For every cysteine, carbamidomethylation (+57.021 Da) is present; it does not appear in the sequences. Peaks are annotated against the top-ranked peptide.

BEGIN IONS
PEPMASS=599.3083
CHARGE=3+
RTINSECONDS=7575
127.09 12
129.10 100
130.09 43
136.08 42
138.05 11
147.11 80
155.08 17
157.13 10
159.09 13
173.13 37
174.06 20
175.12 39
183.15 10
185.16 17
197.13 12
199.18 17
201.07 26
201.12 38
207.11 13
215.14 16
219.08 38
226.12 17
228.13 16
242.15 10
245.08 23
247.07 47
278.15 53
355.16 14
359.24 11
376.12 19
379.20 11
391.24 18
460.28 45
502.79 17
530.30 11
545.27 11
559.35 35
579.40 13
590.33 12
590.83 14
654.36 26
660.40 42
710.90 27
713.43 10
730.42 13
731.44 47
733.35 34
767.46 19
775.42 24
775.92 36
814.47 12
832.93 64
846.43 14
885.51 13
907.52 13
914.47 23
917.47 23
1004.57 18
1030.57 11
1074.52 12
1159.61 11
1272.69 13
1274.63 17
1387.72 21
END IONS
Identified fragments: 129.10 y(1)-H2O+; 130.09 y(1)-NH3+; 147.11 y(1)+; 219.08 a(2)+; 247.07 b(2)+; 278.15 y(2)+; 376.12 b(3)+; 391.24 y(3)+; 590.33 y(10)++; 590.83 y(10)++ iso1; 654.36 y(11)++; 710.90 y(12)++; 775.42 y(13)++; 775.92 y(13)++ iso1; 832.93 y(14)++
First choice: MDELQLFRGDTVLMK (confidence 99%)
Elemental formula: C78H130N20O24S2
Monoisotopic mass: 1794.9008 Da
Error: +1.2 ppm
Cleavages seen: 8 of 14
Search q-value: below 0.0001
Protein match: Transitional endoplasmic reticulum ATPase (VCP, A0A671VWG5)
Species: Sparus aurata
Measured neutral mass: 1794.903 Da
Stretches of unproven order: L6-V12
Apparently also in the isolation window: KYSPQEIAM[Oxidation]ATVTALR/3 at m/z 598.99, with 175.12 y(1)+; 359.24 y(3)+; 379.20 b(3)+; 460.28 y(4)+; 559.35 y(5)+; 660.40 y(6)+; 731.44 y(7)+; 733.35 b(6)+; 846.43 b(7)+; 917.47 b(8)+

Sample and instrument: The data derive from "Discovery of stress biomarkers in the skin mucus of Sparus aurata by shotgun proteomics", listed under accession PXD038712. Species sampled: Sparus aurata. Sample conditions: material: skin mucus; treatment: hypoxia. For digestion, trypsin was used. Instrument | Q Exactive.